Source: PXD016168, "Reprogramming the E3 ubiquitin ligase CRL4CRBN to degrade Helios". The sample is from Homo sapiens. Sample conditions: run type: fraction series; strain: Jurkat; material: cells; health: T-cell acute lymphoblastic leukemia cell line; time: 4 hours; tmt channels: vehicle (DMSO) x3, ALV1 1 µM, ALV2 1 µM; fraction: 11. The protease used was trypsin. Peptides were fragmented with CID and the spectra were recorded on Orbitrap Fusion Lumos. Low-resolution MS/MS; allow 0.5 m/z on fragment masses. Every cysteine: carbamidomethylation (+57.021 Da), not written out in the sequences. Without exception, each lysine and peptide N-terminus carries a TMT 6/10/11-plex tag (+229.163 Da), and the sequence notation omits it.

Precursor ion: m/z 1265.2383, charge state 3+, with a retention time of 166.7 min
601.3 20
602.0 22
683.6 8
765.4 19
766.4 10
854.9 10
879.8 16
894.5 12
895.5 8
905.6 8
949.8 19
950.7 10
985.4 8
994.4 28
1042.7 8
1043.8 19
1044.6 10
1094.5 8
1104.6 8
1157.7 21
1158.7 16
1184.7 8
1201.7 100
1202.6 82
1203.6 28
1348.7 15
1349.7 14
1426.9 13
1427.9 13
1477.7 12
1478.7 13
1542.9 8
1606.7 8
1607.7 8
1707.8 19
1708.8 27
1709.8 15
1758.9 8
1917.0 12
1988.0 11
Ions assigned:
765.4  y7
894.5  y8
1104.6  y10
1201.7  y11
601.3  y11²⁺
1348.7  y12
1477.7  y13
1606.7  y14
1707.8  y15
683.6  b5
1042.7  b8
1157.7  b9
1426.9  b12
879.8  b15²⁺
994.4  b18²⁺
1043.8  b19²⁺
1094.5  b20²⁺
949.8  b17-H2O²⁺
985.4  b18-H2O²⁺
766.4  y7 M+1
895.5  y8 M+1
1202.6  y11 M+1
1349.7  y12 M+1
1427.9  b12 M+1
1478.7  y13 M+1
1607.7  y14 M+1
Assignment: LGLGIDEDDPTADDTSAAVTEEM(+15.99)PPLEGDDDTSR via the M+1 peak
Estimated probability: 35%
Competing matches: -
Neutral mass: 3792.693 Da (M+1 peak)